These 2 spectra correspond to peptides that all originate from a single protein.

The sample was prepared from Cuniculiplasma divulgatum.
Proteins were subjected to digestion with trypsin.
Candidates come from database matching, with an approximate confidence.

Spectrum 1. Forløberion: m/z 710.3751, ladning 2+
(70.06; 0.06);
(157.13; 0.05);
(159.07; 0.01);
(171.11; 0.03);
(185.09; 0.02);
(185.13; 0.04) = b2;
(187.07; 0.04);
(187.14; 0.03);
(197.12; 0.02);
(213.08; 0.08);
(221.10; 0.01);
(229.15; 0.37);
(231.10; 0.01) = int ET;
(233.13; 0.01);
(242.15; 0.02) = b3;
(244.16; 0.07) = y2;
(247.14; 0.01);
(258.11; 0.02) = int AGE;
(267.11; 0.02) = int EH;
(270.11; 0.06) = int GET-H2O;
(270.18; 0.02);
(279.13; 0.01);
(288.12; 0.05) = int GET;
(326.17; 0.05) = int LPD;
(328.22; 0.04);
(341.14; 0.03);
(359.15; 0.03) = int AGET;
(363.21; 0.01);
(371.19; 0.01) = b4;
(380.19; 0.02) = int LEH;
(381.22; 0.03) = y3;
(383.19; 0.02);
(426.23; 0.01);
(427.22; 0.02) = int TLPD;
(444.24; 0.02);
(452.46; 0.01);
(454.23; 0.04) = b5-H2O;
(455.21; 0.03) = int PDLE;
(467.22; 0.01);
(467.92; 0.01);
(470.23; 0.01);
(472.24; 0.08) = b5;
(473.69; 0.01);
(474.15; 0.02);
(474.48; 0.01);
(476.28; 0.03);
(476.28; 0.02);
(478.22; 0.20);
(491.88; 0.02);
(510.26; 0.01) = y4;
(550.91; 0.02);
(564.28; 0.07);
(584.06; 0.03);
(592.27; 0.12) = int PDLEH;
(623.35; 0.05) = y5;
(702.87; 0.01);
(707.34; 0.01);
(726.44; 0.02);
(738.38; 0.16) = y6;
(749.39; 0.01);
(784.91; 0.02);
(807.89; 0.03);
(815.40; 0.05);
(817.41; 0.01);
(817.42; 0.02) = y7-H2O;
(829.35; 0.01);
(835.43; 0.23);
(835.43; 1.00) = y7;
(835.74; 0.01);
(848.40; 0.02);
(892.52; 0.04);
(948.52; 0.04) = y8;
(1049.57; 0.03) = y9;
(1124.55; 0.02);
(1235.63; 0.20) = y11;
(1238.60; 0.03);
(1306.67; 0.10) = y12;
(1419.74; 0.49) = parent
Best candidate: LAGETLPDLEHPK (prob. 99%)

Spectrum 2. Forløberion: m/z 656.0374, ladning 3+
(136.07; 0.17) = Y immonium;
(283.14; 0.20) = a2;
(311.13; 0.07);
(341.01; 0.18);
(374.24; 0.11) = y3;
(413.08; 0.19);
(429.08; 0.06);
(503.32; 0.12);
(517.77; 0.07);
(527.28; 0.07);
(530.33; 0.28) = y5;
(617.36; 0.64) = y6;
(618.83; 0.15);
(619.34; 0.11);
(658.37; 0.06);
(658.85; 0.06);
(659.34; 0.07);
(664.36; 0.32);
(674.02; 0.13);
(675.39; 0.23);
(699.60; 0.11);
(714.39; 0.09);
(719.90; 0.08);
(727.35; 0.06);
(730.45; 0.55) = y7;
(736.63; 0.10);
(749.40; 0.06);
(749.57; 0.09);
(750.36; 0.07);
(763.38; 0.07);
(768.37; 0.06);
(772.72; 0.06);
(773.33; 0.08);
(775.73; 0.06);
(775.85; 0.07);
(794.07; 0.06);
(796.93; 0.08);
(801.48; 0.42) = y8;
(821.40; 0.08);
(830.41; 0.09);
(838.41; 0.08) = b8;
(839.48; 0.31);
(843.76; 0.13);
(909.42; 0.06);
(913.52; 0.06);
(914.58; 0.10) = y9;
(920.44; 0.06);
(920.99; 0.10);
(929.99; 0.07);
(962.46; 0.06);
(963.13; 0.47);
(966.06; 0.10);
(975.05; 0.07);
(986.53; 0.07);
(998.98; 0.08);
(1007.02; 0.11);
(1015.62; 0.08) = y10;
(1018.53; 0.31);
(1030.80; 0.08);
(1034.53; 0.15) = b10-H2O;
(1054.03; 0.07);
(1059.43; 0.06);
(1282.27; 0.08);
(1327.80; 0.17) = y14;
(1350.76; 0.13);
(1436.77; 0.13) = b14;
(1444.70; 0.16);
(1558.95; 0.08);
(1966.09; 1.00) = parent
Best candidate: YFNTLGAALTLAISGVNIK (prob. 99%)

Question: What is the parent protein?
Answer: 2-oxoglutarate synthase subunit KorA (CPM_1378, A0A1N5VI61).

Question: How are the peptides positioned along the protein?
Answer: YFNTLGAALTLAISGVNIK (166-184), LAGETLPDLEHPK (220-232).

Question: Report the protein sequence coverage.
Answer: Of 634 residues, they cover 32 (5%).